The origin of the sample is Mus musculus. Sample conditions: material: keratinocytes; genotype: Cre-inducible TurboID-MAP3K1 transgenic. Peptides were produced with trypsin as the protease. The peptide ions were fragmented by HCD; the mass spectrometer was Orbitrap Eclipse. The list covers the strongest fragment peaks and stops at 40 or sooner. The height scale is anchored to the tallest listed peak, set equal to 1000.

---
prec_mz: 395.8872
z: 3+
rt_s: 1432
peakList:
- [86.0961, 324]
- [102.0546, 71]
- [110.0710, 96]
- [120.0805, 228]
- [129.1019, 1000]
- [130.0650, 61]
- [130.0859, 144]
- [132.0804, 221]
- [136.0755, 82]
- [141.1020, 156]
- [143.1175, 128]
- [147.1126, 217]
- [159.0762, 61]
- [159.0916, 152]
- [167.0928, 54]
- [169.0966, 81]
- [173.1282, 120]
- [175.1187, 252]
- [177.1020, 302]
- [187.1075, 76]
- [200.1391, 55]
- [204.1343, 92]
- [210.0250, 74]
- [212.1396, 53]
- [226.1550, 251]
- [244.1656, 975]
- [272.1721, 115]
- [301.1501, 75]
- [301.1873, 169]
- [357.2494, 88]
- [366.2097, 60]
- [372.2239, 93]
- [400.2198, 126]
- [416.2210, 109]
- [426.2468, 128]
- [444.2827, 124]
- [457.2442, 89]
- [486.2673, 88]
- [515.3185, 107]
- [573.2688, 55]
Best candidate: (+57.02)-VKGDVDASLPK
Confidence: low
Alternative assignments: VKGDVD(+57.02)ASLPK (very low); VKGD(+57.02)VDASLPK (very low)
Annotated peaks, taking the likeliest candidate:
  147.1126 y1
  244.1656 y2
  357.2494 y3
  444.2827 y4
  515.3185 y5
  457.2442 b4
  130.0859 y1-NH3
  226.1550 y2-H2O
  129.1019 a1
  159.0762 internal AS
  301.1501 internal KGD
  400.2198 internal KGDV
  86.0961 imm. L/I